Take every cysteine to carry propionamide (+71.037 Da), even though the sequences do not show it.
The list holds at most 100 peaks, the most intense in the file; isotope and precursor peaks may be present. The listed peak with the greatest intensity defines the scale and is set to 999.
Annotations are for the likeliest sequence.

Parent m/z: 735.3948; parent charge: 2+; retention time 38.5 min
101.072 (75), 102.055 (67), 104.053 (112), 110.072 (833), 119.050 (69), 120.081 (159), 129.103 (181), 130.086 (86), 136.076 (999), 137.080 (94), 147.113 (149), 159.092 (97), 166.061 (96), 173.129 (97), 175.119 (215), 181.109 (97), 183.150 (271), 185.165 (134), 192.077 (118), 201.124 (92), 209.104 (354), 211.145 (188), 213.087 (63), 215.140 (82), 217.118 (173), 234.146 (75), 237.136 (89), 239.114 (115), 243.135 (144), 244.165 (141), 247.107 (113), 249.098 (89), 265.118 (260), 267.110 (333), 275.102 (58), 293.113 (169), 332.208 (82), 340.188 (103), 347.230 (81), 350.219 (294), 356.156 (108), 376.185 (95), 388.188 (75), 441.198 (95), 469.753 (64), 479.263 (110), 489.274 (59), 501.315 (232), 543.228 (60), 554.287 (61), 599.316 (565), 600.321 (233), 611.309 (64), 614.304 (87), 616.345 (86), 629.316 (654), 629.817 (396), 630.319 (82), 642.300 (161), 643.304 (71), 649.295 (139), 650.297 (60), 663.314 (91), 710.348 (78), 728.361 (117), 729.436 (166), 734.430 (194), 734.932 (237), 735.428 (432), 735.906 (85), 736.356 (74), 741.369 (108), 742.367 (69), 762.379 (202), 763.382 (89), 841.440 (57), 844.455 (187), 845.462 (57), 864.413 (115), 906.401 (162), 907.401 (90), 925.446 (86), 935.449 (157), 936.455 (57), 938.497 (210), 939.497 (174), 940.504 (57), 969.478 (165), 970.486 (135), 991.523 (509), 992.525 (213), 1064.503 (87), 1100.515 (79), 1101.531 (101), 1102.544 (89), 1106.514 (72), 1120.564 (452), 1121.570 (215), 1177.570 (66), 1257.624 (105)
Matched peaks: 175.119 is y1, 501.315 is y5, 616.345 is y6, 844.455 is y8, 991.523 is y9, 1120.564 is y10, 1257.624 is y11, 629.316 is y11²⁺, 350.219 is b3, 479.263 is b4, 969.478 is b8, 599.316 is y6-NH3, 332.208 is b3-H2O, 185.165 is a2, 376.185 is internal FDL, 102.055 is immonium E, 110.072 is immonium H, 120.081 is immonium F, 600.321 is y6-NH3 isotope, 629.817 is y11²⁺ isotope, 630.319 is y11²⁺ 2nd isotope, 845.462 is y8 isotope, 970.486 is b8 isotope, 992.525 is y9 isotope, 1121.570 is y10 isotope
Best hit: LVHEFDLDAALAR, very high, 99%
PTMs: none; Molecular formula: C66H104N18O20; Precursor mass error: +5.2 ppm; Bonds covered: 7 of 12; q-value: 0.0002; Residues the ladder does not order: L1-V2, D6-L7, A9-A12
Likely co-fragmented peptide: GQYGHVVIDMYPLEPGSNPK, charge 3, m/z 734.36; its peaks: 147.113 is y1, 244.165 is y2, 642.300 is b6, 728.361 is y7, 741.369 is b7, 841.440 is y8, 938.497 is y9

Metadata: Enzyme used for proteolysis: trypsin. Spectra were acquired on Q Exactive.